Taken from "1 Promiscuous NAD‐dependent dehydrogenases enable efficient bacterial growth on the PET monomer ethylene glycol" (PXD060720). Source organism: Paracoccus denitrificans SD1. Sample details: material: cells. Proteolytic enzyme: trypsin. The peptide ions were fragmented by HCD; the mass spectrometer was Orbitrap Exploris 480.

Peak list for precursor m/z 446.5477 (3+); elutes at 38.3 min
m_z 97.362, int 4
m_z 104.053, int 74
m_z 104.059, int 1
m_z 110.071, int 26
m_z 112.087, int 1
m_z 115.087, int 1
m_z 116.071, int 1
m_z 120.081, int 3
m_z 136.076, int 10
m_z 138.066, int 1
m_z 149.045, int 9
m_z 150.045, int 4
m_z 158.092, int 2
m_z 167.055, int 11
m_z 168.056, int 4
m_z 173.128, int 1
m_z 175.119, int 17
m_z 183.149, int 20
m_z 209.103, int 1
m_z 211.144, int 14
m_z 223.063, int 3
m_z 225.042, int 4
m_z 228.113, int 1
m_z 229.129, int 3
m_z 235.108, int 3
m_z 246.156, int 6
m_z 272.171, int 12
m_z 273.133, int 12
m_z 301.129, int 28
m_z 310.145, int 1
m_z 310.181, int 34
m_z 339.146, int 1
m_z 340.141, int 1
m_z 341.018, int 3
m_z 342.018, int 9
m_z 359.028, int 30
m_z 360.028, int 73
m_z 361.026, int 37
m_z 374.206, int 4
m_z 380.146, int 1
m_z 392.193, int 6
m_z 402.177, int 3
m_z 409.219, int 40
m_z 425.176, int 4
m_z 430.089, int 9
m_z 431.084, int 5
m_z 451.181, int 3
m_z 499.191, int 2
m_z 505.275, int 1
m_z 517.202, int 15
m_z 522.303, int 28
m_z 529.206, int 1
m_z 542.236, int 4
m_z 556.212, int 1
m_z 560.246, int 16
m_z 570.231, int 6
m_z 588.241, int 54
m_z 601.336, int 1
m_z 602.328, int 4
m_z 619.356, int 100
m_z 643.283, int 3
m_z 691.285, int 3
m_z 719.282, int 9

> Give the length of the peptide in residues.
It contains 11 residues.

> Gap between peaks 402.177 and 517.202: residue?
The gap equals 115.025 and corresponds to aspartate (D), which has a residue mass of 115.027.

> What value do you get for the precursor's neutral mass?
1336.621 Da, from (m/z − 1.00728) × 3.

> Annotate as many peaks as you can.
175.119: y1+ +R, 246.156: y2+ +A, 409.219: y3+ +Y, 522.303: y4+ +L, 619.356: y5+ +P, 310.181: y5++, 301.129: b2+ +HY, 402.177: b3+ +T, 517.202: b4+ +D, 588.241: b5+ +A, 719.282: b6+ +M, 158.092: y1-NH3+, 229.129: y2-NH3+, 392.193: y3-NH3+, 505.275: y4-NH3+, 602.328: y5-NH3+, 499.191: b4-H2O+, 570.231: b5-H2O+, 273.133: a2+, 560.246: a5+, 691.285: a6+, 183.149: internal PL-CO, 211.144: internal PL, 235.108: internal YA, 374.206: internal PLY, 380.146: internal YTD, 451.181: internal YTDA, 104.053: imm. M, 110.071: imm. H, 112.087: imm. R-NH3, 136.076: imm. Y

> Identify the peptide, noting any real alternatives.
HYTDAMPLYAR (near certain, 99%)

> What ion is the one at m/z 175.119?
m/z 175.119 is y1+: the last residue (R), charge 1+.

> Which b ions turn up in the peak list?
b2, b3, b4, b5 and b6.